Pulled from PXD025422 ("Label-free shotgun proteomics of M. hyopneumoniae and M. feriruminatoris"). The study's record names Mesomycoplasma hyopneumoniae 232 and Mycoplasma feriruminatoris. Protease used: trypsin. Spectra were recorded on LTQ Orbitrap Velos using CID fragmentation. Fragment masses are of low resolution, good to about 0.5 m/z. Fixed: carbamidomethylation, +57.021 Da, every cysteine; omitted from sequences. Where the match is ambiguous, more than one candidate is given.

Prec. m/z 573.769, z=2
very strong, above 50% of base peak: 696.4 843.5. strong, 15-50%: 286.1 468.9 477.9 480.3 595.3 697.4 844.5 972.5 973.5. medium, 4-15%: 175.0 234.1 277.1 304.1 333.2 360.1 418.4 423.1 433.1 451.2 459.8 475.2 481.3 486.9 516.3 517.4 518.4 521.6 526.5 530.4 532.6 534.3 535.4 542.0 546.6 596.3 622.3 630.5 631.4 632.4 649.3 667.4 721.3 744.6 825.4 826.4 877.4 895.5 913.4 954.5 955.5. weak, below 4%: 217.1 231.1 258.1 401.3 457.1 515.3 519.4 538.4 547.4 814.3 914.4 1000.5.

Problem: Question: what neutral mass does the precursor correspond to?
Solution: A neutral mass of 1145.523 Da follows from (m/z − 1.00728) × 2.

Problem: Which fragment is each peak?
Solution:
234.1	y2
333.2	y3
480.3	y4
595.3	y5
696.4	y6
843.5	y7
972.5	y8
486.9	y8²⁺
530.4	y9²⁺
175.0	b2
304.1	b3
451.2	b4
667.4	b6
814.3	b7
913.4	b8
1000.5	b9
217.1	y2-NH3
825.4	y7-H2O
954.5	y8-H2O
477.9	y8-H2O²⁺
286.1	b3-H2O
433.1	b4-H2O
534.3	b5-H2O
649.3	b6-H2O
895.5	b8-H2O
423.1	a4
481.3	y4 isotope
596.3	y5 isotope
697.4	y6 isotope
844.5	y7 isotope
914.4	b8 isotope
973.5	y8 isotope

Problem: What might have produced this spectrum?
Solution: SSEFTDFVSK [confident]